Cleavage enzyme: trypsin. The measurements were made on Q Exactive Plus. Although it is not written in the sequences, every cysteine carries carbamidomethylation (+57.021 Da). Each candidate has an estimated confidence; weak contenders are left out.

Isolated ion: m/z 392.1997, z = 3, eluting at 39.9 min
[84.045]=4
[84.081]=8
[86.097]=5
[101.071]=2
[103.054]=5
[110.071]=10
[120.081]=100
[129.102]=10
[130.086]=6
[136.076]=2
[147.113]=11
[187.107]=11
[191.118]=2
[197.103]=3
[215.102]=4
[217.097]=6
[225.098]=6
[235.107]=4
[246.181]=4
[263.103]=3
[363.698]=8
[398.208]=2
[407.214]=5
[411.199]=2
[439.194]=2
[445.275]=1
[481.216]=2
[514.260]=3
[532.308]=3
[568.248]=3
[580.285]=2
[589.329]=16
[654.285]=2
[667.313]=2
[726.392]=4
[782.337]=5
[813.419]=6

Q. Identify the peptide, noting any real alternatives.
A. {"FDVSHGSAQVK": "99%"}

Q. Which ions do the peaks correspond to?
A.
immonium F: 120.081
y6: 589.329
internal VS: 187.107
y1: 147.113
y1-H2O: 129.102
immonium H: 110.071
immonium K-NH3: 84.081
y7²⁺: 363.698
internal SH: 225.098
y1-NH3: 130.086
y8: 813.419
y8²⁺: 407.214
a2: 235.107
y2: 246.181
internal DV: 215.102
immonium Q-NH3: 84.045
y7: 726.392
y5: 532.308
y10²⁺: 514.260
b2: 263.103
b5-H2O: 568.248
internal SH-CO: 197.103
immonium Q: 101.071
y8-H2O²⁺: 398.208
internal DVSH: 439.194
y4: 445.275